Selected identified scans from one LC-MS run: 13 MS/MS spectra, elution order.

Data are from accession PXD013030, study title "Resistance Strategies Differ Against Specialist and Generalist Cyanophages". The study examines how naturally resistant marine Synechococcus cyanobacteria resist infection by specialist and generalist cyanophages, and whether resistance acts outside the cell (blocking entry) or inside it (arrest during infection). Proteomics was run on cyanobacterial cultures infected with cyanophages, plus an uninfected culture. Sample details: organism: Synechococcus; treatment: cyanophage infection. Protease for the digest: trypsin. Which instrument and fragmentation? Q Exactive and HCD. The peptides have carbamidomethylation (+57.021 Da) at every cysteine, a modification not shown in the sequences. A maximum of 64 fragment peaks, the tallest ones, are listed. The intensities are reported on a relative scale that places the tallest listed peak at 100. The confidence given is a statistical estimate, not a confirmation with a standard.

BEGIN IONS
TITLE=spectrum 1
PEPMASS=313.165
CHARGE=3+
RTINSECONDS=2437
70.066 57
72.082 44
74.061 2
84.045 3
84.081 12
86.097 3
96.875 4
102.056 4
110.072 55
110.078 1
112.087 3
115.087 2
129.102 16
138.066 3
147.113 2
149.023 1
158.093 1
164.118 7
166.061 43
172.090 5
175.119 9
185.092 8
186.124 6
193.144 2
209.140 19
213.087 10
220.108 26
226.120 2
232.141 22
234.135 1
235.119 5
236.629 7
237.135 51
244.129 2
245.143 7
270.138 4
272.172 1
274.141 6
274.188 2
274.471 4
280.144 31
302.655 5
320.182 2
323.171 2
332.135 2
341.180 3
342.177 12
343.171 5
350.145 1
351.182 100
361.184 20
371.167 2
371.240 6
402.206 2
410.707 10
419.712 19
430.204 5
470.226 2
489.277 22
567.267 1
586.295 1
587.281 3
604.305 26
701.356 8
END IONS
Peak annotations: 175.119 is y1 +R, 232.141 is y2 +G, 361.184 is y3 +E, 489.277 is y4 +K, 245.143 is y4^2+, 604.305 is y5 +D, 302.655 is y5^2+, 701.356 is y6 +P, 351.182 is y6^2+, 419.712 is y7^2+ +H, 280.144 is y7^3+, 237.135 is b2 +VH, 158.093 is y1-NH3, 343.171 is y3-H2O, 172.090 is y3-H2O^2+, 236.629 is y4-NH3^2+, 586.295 is y5-H2O, 587.281 is y5-NH3, 342.177 is y6-H2O^2+, 410.707 is y7-H2O^2+, 209.140 is a2, 185.092 is int PD-CO, 213.087 is int PD, 235.119 is int HP, 244.129 is int DK, 341.180 is int PDK, 350.145 is int HPD, 470.226 is int PDKE, 70.066 is immonium P, 72.082 is immonium V, 84.045 is immonium E-H2O, 84.081 is immonium K-NH3, 102.056 is immonium E, 110.072 is immonium H, 112.087 is immonium R-NH3
Peptide: VHPDKEGR (confidence 90%)
PTMs: none | Intensity explained: 79% | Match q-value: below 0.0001 | Order not fixed by the main ion series: none

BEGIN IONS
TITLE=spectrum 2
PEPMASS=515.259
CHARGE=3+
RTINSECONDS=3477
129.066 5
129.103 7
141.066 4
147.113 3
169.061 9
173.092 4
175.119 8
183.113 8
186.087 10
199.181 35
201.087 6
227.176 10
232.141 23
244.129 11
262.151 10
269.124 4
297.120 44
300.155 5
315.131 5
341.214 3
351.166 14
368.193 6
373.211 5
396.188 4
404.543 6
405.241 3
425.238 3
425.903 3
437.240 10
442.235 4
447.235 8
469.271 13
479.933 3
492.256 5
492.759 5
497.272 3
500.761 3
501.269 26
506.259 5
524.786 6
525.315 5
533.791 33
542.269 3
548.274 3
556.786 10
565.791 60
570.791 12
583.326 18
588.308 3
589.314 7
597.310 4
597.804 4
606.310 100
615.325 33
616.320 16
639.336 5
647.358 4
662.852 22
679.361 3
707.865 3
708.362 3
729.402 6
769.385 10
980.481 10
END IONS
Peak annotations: 175.119 is y1 +R, 492.256 is y4 +GLM(ox), 589.314 is y5 +P, 373.211 is y6^2+ +R, 437.240 is y7^2+ +Q, 501.269 is y8^2+ +Q, 565.791 is y9^2+ +E, 615.325 is y10^2+ +V, 679.361 is y11^2+ +Q, 707.865 is y12^2+ +G, 315.131 is b3 +EGQ, 525.315 is y5-CH4SO, 341.214 is y6-CH4SO^2+, 405.241 is y7-CH4SO^2+, 469.271 is y8-CH4SO^2+, 492.759 is y8-NH3^2+, 533.791 is y9-CH4SO^2+, 556.786 is y9-H2O^2+, 583.326 is y10-CH4SO^2+, 647.358 is y11-CH4SO^2+, 169.061 is b2-H2O, 297.120 is b3-H2O, 396.188 is b4-H2O, 186.087 is int GQ, 542.269 is int EQQR, 708.362 is y12^2+ 13C
Peptide: EGQVEQQRPGLM(ox)R (confidence 99%)
PTMs: oxidation on M12 | Intensity explained: 46% | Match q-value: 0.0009 | Order not fixed by the main ion series: G10-M12

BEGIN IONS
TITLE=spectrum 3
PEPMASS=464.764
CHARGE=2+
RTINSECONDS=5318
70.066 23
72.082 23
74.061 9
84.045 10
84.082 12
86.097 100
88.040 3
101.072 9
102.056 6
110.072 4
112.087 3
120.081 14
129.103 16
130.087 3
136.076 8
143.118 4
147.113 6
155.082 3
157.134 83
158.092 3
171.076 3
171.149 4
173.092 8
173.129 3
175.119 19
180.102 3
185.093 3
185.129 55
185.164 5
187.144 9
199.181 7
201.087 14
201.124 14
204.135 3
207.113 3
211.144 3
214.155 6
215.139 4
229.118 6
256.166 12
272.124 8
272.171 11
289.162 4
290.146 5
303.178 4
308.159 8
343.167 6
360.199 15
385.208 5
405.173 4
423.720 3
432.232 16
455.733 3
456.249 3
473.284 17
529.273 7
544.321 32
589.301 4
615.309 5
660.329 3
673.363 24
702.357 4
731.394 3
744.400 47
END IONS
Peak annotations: 175.119 is y1 +R, 289.162 is y2 +N, 360.199 is y3 +A, 473.284 is y4 +L, 544.321 is y5 +A, 673.363 is y6 +E, 744.400 is y7 +A, 185.129 is b2 +AL, 256.166 is b3 +A, 385.208 is b4 +E, 456.249 is b5 +A, 158.092 is y1-NH3, 157.134 is a2, 173.092 is int AE-CO, 201.087 is int AE, 272.124 is int AEA, 84.045 is immonium E-H2O, 86.097 is immonium L/I, 102.056 is immonium E, 112.087 is immonium R-NH3
Peptide: ALAEALANR (confidence 99%)
PTMs: none | Intensity explained: 61% | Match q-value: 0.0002 | Order not fixed by the main ion series: A1-L2

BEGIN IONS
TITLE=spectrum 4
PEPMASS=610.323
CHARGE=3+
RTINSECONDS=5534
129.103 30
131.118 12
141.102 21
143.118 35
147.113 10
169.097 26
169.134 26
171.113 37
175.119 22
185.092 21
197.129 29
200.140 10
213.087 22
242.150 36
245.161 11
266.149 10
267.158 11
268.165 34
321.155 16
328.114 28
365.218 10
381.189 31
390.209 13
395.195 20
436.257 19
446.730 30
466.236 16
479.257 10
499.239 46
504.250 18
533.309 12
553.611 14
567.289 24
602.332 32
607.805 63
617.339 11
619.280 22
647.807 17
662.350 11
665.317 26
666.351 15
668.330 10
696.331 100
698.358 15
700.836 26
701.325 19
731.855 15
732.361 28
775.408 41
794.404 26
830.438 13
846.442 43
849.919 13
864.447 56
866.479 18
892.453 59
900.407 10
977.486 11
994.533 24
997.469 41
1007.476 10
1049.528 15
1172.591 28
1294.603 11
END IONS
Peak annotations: 175.119 is y1 +R, 390.209 is y3 +TN, 619.280 is y5 +ND, 732.361 is y6 +I, 1172.591 is y10, 794.404 is y14^2+, 242.150 is b2 +IQ, 849.919 is y15-NH3^2+
Peptide: IQEASKPETIINDTNR (confidence 90%)
PTMs: none | Intensity explained: 12% | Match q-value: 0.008 | Order not fixed by the main ion series: I1-Q2, E3-K6, P7-I10, N12-D13, T14-N15

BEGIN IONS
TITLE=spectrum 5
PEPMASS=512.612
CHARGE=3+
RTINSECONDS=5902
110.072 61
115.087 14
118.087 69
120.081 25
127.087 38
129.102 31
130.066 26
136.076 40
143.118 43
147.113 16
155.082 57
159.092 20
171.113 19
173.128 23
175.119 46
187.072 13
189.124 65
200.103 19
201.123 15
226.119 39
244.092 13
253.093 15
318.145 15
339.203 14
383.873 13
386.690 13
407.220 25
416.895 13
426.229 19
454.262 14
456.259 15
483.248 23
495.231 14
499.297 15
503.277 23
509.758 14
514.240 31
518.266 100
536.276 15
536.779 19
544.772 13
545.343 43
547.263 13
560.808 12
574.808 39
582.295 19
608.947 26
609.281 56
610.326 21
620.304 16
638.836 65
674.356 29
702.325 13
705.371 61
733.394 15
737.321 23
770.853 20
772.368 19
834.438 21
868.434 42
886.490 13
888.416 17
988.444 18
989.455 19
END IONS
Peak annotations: 118.087 is y1 +V, 189.124 is y2 +A, 518.266 is b10^2+, 574.808 is b11^2+ +L, 610.326 is b12^2+ +A, 638.836 is b13^2+ +G, 674.356 is b14^2+ +A, 171.113 is y2-H2O, 705.371 is b7-H2O, 200.103 is int AGA, 339.203 is int PQL, 110.072 is immonium H
Peptide: HKGLAESSPQLAGAAV (confidence 90%)
PTMs: none | Intensity explained: 32% | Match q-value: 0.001 | Order not fixed by the main ion series: H1-Q10

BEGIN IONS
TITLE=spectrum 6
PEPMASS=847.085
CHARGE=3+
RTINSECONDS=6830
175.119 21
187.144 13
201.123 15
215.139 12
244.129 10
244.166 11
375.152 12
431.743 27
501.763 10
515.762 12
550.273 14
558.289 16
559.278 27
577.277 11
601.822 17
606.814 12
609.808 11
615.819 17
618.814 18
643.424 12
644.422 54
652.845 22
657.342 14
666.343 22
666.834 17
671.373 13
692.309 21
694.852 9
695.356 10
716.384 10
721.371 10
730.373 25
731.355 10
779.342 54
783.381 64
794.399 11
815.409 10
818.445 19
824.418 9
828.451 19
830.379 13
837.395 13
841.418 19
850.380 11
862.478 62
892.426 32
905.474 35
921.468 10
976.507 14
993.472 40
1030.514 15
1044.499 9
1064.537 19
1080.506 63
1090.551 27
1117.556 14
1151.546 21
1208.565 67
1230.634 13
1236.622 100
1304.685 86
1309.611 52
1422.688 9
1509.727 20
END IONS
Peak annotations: 577.277 is y5, 692.309 is y6 +D, 779.342 is y7 +S, 892.426 is y8 +L, 993.472 is y9 +T, 1080.506 is y10 +S, 1151.546 is y11 +A, 1208.565 is y12 +G, 1309.611 is y13 +T, 1422.688 is y14 +I, 1509.727 is y15 +S, 244.129 is b2 +DK, 1030.514 is b10, 515.762 is b10^2+, 1117.556 is b11 +S, 559.278 is b11^2+, 1230.634 is b12 +I, 615.819 is b12^2+, 666.343 is b13^2+ +T, 694.852 is b14^2+ +G, 730.373 is b15^2+ +A, 824.418 is b17^2+ +ST, 550.273 is b11-H2O^2+, 606.814 is b12-H2O^2+, 657.342 is b13-H2O^2+, 721.371 is b15-H2O^2+, 815.409 is b17-H2O^2+, 187.144 is int IT-CO, 201.123 is int SI, 215.139 is int IT, 695.356 is b14^2+ 13C
Peptide: DKGSGKEQSISITGASTLSDSEVDK (confidence 99%)
PTMs: none | Intensity explained: 45% | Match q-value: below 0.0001 | Order not fixed by the main ion series: D1-K2, G3-I10, S21-K25

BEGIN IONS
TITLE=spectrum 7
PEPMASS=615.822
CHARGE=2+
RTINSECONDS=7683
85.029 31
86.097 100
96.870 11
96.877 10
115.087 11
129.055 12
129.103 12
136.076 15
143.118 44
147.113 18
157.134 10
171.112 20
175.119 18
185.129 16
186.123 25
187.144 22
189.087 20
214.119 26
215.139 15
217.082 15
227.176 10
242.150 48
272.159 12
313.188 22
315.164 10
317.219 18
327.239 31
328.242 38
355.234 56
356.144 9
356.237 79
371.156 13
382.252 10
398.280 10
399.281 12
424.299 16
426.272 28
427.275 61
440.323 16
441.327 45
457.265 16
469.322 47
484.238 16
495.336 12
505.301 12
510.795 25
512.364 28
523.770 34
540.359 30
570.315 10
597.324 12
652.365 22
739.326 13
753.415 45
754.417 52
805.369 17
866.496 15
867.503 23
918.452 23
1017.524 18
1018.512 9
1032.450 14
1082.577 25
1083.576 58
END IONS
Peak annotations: 175.119 is y1 +R, 805.369 is y7, 918.452 is y8 +L, 1017.524 is y9 +V, 214.119 is b2 +NV, 313.188 is b3 +V, 426.272 is b4 +L, 186.123 is a2, 398.280 is a4, 86.097 is immonium L/I
Peptide: NVVLELSDGER (confidence 90%)
PTMs: none | Intensity explained: 18% | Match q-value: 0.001 | Order not fixed by the main ion series: N1-V2, E5-E10

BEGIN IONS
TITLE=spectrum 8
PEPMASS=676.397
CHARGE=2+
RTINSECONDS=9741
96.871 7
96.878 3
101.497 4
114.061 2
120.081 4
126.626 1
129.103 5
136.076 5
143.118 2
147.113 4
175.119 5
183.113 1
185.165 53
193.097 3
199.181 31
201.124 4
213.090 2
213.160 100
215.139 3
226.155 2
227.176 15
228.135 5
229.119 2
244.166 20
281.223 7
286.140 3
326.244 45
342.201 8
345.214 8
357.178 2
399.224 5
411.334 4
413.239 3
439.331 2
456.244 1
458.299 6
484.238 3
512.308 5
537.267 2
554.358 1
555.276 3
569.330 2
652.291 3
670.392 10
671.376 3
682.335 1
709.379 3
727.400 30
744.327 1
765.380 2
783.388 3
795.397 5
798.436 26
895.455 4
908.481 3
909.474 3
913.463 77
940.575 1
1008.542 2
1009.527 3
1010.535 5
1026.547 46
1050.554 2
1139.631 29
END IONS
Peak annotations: 147.113 is y1 +K, 244.166 is y2 +P, 345.214 is y3 +T, 458.299 is y4 +L, 727.400 is y7 +GPD, 798.436 is y8 +A, 913.463 is y9 +D, 1026.547 is y10 +I, 1139.631 is y11 +L, 213.160 is b2 +VL, 326.244 is b3 +L, 439.331 is b4 +I, 554.358 is b5 +D, 129.103 is y1-H2O, 226.155 is y2-H2O, 895.455 is y9-H2O, 1008.542 is y10-H2O, 1009.527 is y10-NH3, 185.165 is a2, 411.334 is a4, 199.181 is int LL-CO, 201.124 is int ID-CO, 215.139 is int LT, 227.176 is int LL, 229.119 is int ID, 342.201 is int LID, 357.178 is int IDAG, 413.239 is int LIDA
Peptide: VLLIDAGPDLTPK (confidence 99%)
PTMs: none | Intensity explained: 81% | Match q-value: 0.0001 | Order not fixed by the main ion series: V1-L2, G7-D9

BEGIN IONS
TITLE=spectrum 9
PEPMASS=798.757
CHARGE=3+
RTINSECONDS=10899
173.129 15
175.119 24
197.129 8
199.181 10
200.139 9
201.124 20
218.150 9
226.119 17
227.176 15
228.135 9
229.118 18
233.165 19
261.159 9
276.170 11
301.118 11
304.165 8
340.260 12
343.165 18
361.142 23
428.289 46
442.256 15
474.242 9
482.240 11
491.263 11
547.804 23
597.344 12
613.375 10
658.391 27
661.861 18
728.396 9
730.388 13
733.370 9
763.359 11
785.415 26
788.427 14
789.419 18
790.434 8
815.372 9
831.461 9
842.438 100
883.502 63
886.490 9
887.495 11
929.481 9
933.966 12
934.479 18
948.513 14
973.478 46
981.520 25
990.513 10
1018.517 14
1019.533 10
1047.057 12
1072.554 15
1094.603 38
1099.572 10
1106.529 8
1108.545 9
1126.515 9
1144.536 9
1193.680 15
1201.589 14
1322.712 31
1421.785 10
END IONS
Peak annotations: 218.150 is y2 +AK, 428.289 is y4 +PL, 613.375 is y6 +NA, 728.396 is y7 +D, 785.415 is y8 +G, 842.438 is y9 +G, 973.478 is y10 +M, 1072.554 is y11 +V, 1201.589 is y12 +E, 261.159 is b2 +FI, 981.520 is b8, 491.263 is b8^2+, 1094.603 is b9 +L, 547.804 is b9^2+, 1193.680 is b10 +V, 597.344 is b10^2+, 1322.712 is b11 +E, 661.861 is b11^2+, 1421.785 is b12 +V, 200.139 is y2-H2O, 201.124 is y2-NH3, 233.165 is a2, 228.135 is int QV, 229.118 is int VE, 301.118 is int DNA
Peptide: FIQVVHEQLVEVMGGDNAPLAK (confidence 99%)
PTMs: none | Intensity explained: 50% | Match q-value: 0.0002 | Order not fixed by the main ion series: F1-I2, Q3-Q8, N17-A18, P19-L20, A21-K22

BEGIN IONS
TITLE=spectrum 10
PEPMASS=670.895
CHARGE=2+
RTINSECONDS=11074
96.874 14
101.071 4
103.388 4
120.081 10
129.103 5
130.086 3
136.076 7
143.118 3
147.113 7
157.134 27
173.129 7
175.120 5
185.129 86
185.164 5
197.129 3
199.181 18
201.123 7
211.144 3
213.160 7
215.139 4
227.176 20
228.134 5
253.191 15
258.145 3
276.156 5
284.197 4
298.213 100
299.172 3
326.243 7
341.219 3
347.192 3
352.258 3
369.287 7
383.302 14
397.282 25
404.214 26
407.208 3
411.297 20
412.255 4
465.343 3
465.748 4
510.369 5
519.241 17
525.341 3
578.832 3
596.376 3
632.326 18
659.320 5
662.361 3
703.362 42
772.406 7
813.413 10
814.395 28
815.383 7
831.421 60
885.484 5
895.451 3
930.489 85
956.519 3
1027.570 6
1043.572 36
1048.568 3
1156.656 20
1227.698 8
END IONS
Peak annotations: 147.113 is y1 +K, 276.156 is y2 +E, 347.192 is y3 +A, 404.214 is y4 +G, 519.241 is y5 +D, 632.326 is y6 +L, 703.362 is y7 +A, 831.421 is y8 +Q, 930.489 is y9 +V, 465.748 is y9^2+, 1043.572 is y10 +L, 1156.656 is y11 +L, 578.832 is y11^2+, 1227.698 is y12 +A, 185.129 is b2 +IA, 298.213 is b3 +L, 411.297 is b4 +L, 510.369 is b5 +V, 129.103 is y1-H2O, 130.086 is y1-NH3, 258.145 is y2-H2O, 813.413 is y8-H2O, 814.395 is y8-NH3, 407.208 is y8-H2O^2+, 157.134 is a2, 383.302 is a4, 185.164 is int LV-CO, 199.181 is int LL-CO, 213.160 is int LV, 227.176 is int LL, 228.134 is int VQ, 299.172 is int VQA, 326.243 is int LLV, 341.219 is int LVQ, 397.282 is int ALLV, 412.255 is int LVQA, 101.071 is immonium Q
Peptide: IALLVQALDGAEK (confidence 99%)
PTMs: none | Intensity explained: 83% | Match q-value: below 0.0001 | Order not fixed by the main ion series: none

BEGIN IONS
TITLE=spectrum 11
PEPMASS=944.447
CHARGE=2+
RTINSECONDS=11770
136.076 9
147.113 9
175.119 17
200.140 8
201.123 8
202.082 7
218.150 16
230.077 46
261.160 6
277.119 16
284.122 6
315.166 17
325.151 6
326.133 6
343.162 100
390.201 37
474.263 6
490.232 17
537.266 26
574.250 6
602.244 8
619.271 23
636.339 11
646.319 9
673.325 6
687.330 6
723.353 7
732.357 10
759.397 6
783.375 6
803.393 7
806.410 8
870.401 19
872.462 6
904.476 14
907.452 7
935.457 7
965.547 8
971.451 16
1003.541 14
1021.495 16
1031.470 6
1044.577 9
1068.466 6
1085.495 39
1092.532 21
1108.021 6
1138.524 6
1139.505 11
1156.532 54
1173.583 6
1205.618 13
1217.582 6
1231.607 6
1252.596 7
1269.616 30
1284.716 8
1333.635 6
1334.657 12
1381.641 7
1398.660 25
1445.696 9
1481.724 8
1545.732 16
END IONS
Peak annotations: 147.113 is y1 +K, 218.150 is y2 +A, 390.201 is y4 +GD, 537.266 is y5 +F, 636.339 is y6 +V, 783.375 is y7 +M(ox), 870.401 is y8 +S, 971.451 is y9 +T, 1085.495 is y10 +N, 1156.532 is y11 +A, 1269.616 is y12 +L, 1398.660 is y13 +E, 1545.732 is y14 +F, 230.077 is b2 +ND, 343.162 is b3 +L, 490.232 is b4 +F, 619.271 is b5 +E, 732.357 is b6 +L, 803.393 is b7 +A, 200.140 is y2-H2O, 201.123 is y2-NH3, 806.410 is y8-CH4SO, 907.452 is y9-CH4SO, 1021.495 is y10-CH4SO, 1068.466 is y10-NH3, 1092.532 is y11-CH4SO, 1138.524 is y11-H2O, 1139.505 is y11-NH3, 1205.618 is y12-CH4SO, 1252.596 is y12-NH3, 1334.657 is y13-CH4SO, 1381.641 is y13-NH3, 1481.724 is y14-CH4SO, 325.151 is b3-H2O, 326.133 is b3-NH3, 602.244 is b5-NH3, 202.082 is a2, 315.166 is a3, 261.160 is int LF, 277.119 is int FE
Peptide: NDLFELANTSM(ox)VFGDAK (confidence 99%)
PTMs: oxidation on M11 | Intensity explained: 79% | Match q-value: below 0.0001 | Order not fixed by the main ion series: N1-D2, G14-D15

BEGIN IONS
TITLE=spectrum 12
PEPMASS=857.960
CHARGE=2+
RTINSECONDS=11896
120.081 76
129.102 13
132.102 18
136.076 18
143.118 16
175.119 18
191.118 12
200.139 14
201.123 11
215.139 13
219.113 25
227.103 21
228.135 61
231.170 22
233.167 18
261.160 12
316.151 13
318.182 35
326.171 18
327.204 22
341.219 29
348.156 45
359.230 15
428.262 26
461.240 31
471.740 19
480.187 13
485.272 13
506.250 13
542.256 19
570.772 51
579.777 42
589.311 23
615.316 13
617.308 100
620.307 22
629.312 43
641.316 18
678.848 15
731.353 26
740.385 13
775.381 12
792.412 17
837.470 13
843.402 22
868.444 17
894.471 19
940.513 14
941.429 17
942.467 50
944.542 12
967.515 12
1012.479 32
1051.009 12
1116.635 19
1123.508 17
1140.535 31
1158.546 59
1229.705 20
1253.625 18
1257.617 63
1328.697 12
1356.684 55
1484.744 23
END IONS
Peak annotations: 132.102 is y1 +L, 231.170 is y2 +V, 359.230 is y3 +Q, 617.308 is b5, 843.402 is b7 +PE, 942.467 is b8 +V, 471.740 is b8^2+, 1158.546 is b10 +SE, 579.777 is b10^2+, 1257.617 is b11 +V, 629.312 is b11^2+, 1356.684 is b12 +V, 678.848 is b12^2+, 1484.744 is b13 +Q, 792.412 is b14^2+ +V, 341.219 is y3-H2O, 1012.479 is b9-NH3, 506.250 is b9-H2O^2+, 1140.535 is b10-H2O, 570.772 is b10-H2O^2+, 620.307 is b11-H2O^2+, 589.311 is a5, 1328.697 is a12, 200.139 is int VQ-CO, 201.123 is int SI, 227.103 is int PE, 228.135 is int VQ, 316.151 is int EVS, 326.171 is int PEV, 327.204 is int VVQ, 641.316 is int PEVSEV
Peptide: MRESIPEVSEVVQVL (confidence 99%)
PTMs: none | Intensity explained: 59% | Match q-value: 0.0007 | Order not fixed by the main ion series: M1-I5, P6-E7, S9-E10

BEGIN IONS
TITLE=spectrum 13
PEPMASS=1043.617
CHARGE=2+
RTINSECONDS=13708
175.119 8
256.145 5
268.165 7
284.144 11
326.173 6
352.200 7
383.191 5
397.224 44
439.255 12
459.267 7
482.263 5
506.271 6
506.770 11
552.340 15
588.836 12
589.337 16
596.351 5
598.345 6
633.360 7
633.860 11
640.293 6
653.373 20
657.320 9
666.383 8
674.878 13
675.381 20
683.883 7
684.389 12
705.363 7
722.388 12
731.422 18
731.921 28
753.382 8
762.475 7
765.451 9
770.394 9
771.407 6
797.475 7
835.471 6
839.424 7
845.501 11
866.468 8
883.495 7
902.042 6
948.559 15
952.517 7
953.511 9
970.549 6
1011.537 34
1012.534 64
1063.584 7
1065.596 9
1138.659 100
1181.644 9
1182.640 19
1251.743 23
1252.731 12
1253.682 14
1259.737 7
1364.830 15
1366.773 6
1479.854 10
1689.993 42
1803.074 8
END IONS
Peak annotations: 175.119 is y1 +R, 459.267 is y5, 1138.659 is y12, 1251.743 is y13 +L, 1364.830 is y14 +L, 1479.854 is y15 +D, 1689.993 is y17 +PL, 845.501 is y17^2+, 1803.074 is y18 +L, 902.042 is y18^2+, 397.224 is b3 +WPL, 722.388 is b6 +PLD, 835.471 is b7 +L, 948.559 is b8 +L, 731.422 is y15-H2O^2+, 731.921 is y15-NH3^2+, 256.145 is a2, 326.173 is int PLD, 439.255 is int LPLD, 552.340 is int PLDLL
Peptide: WPLPLDLLPAEAVLVGGAVR (confidence 90%)
PTMs: none | Intensity explained: 45% | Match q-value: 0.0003 | Order not fixed by the main ion series: W1-P2, P4-L5, P9-V15, G16-V19